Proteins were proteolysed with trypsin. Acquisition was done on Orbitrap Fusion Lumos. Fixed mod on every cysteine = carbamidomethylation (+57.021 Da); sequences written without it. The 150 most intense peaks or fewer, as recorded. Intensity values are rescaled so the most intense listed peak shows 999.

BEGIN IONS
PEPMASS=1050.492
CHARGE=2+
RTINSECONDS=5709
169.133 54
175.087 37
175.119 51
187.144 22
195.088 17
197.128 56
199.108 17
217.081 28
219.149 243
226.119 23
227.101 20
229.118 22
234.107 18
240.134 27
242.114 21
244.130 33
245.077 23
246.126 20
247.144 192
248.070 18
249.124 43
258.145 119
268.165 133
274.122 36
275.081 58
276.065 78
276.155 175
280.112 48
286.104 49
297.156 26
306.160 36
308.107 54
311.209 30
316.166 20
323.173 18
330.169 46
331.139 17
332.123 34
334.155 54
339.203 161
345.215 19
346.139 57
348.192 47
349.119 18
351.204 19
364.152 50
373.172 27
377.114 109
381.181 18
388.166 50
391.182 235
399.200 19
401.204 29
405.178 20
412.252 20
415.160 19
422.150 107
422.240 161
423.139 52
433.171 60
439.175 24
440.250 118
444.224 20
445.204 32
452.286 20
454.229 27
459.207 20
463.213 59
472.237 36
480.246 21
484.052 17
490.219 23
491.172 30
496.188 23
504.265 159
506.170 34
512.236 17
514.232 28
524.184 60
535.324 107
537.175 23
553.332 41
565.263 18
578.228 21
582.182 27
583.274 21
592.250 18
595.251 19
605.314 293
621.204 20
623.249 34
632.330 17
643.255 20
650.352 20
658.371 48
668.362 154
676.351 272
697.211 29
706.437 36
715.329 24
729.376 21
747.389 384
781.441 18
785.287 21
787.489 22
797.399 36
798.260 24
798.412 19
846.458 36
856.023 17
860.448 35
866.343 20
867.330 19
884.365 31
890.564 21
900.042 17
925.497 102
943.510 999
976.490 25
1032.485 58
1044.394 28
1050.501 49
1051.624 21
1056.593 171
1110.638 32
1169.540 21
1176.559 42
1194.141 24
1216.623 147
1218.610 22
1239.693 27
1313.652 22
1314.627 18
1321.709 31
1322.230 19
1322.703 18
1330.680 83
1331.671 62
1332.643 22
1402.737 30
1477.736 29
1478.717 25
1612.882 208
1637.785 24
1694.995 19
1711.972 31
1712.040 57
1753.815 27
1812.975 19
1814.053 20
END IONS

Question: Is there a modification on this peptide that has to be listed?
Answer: None to report.

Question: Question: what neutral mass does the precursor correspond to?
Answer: The m/z less the proton mass (1.00728), all multiplied by 2, is 2098.969 Da.

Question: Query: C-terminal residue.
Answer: K, that is, lysine.

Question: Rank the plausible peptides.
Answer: VFTDCFNCLPVAATIDEK (firm)

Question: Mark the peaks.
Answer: 169.133 (internal PV-28); 197.128 (internal PV); 217.081 (internal TD); 219.149 (a2); 226.119 (internal AAT-18); 229.118 (internal ID); 244.130 (internal AAT); 245.077 (internal DE); 246.126 (internal CL-28); 247.144 (b2); 248.070 (internal DC-28); 249.124 (internal FT); 258.145 (y2-18); 268.165 (internal PVA); 274.122 (internal CL); 275.081 (internal NC); 276.065 (internal DC); 276.155 (y2); 280.112 (internal CF-28); 308.107 (internal CF); 339.203 (internal PVAA); 346.139 (internal FTD-18); 348.192 (b3); 364.152 (internal FTD); 373.172 (y3-18); 377.114 (internal TDC); 388.166 (internal NCL); 391.182 (y3); 401.204 (internal ATID); 422.150 (internal CFN); 440.250 (internal PVAAT); 445.204 (b4-18); 459.207 (internal TIDE); 504.265 (y4); 524.184 (internal FTDC); 537.175 (internal DCFN); 553.332 (internal PVAATI); 582.182 (internal CFNC); 595.251 (a5); 605.314 (y5); 623.249 (b5); 676.351 (y6); 729.376 (y7-18); 747.389 (y7); 846.458 (y8); 866.343 (b7-18); 867.330 (b7-17); 884.365 (b7); 925.497 (y9-18); 943.510 (y9); 1044.394 (b8); 1056.593 (y10); 1216.623 (y11); 1313.652 (y12-17); 1477.736 (y13)

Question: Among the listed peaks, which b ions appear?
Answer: b2, b3, b5, b7 and b8.

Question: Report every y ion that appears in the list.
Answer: y2, y3, y4, y5, y6, y7, y8, y9, y10, y11 and y13.